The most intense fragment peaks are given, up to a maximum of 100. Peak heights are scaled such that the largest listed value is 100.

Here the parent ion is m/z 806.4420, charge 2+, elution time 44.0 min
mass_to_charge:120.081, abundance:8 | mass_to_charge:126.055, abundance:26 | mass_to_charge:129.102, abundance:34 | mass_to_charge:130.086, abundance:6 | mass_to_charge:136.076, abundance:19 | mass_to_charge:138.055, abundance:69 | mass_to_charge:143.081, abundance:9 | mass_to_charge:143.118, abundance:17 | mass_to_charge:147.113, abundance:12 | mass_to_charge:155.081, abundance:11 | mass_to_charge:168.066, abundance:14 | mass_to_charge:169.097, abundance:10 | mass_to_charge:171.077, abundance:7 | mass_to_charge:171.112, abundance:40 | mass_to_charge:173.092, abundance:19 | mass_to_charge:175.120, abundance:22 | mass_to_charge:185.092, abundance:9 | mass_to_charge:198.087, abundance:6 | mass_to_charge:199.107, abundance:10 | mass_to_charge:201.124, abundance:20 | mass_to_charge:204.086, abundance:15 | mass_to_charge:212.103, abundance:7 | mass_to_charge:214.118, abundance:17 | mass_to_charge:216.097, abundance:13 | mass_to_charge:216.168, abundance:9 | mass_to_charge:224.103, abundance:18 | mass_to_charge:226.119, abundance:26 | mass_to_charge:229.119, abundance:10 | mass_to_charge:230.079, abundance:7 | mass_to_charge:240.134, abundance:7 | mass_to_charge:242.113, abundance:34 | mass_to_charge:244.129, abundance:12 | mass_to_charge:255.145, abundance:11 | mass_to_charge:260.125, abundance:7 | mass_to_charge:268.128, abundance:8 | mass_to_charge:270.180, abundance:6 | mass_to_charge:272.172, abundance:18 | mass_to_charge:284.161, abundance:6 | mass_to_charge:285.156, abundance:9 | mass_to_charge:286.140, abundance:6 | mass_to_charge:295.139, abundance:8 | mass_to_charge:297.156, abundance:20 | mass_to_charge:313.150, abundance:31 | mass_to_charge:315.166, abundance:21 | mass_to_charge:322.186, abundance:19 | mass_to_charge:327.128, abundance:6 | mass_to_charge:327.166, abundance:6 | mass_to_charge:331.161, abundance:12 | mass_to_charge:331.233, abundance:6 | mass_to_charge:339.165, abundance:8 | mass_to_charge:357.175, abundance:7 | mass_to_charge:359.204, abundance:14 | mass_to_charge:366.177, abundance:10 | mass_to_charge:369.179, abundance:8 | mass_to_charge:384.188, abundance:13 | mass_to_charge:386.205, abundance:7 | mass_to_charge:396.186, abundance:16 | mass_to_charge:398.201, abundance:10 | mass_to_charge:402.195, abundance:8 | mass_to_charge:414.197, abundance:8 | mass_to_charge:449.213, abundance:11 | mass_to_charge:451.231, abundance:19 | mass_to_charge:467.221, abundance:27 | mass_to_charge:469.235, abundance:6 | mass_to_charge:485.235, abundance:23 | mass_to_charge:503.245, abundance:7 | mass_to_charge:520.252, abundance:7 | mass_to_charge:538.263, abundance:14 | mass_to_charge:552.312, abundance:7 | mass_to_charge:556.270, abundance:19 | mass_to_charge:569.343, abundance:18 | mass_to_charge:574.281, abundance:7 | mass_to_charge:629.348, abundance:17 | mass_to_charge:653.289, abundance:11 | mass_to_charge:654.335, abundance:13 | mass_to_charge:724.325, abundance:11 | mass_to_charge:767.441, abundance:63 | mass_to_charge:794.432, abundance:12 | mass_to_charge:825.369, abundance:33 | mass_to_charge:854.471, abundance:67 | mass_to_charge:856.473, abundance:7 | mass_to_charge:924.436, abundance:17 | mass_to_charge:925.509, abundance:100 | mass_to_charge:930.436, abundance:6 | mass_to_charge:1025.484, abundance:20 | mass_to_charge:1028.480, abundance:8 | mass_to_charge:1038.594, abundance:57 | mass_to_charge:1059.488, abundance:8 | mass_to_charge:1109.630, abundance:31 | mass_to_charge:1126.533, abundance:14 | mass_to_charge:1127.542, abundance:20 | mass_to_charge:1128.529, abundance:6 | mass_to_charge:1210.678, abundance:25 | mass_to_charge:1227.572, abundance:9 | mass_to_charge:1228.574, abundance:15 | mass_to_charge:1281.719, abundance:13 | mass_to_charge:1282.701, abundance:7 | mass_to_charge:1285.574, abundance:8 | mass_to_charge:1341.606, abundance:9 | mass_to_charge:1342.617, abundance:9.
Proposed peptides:
#1 ASTAATAIASPTPISPR [98%]
Mods: none
Chemical formula: C69H118N20O24
Precursor mass error: +4.1 ppm
Share of listed intensity explained: 42%
Protein: ADP-ribosylation factor GTPase-activating protein glo3 (ALT_4059, A0AAN5YX09)
Neutral mass: 1610.869 Da
Annotated peaks: 175.12 -> y(1), 272.17 -> y(2), 359.20 -> y(3), 569.34 -> y(5), 767.44 -> y(7), 854.47 -> y(8), 925.51 -> y(9), 1038.59 -> y(10), 1109.63 -> y(11), 1210.68 -> y(12), 1281.72 -> y(13), 260.13 -> b(3), 331.16 -> b(4), 402.20 -> b(5), 503.25 -> b(6), 574.28 -> b(7), 255.15 -> y(2)-NH3, 552.31 -> y(5)-NH3, 242.11 -> b(3)-H2O, 313.15 -> b(4)-H2O, 384.19 -> b(5)-H2O, 485.24 -> b(6)-H2O, 556.27 -> b(7)-H2O, 226.12 -> internal TAA-H2O, 244.13 -> internal TAA, 268.13 -> internal SPT-H2O, 286.14 -> internal SPT, 315.17 -> internal AATA, 357.18 -> internal ASPT
Another precursor seems to contribute: VAVNTTTVTASDEFR (2+), giving 171.11 -> b(2), 270.18 -> b(3), 322.19 -> y(2), 451.23 -> y(3), 653.29 -> y(5), 724.33 -> y(6), 825.37 -> y(7), 924.44 -> y(8), 1025.48 -> y(9), 1126.53 -> y(10)

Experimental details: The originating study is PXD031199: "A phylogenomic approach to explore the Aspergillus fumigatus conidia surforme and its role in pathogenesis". Sample conditions: material: conidial surface peptides (trypsin shaving); medium: potato dextrose agar. enzyme=trypsin. Recorded on Q Exactive HF.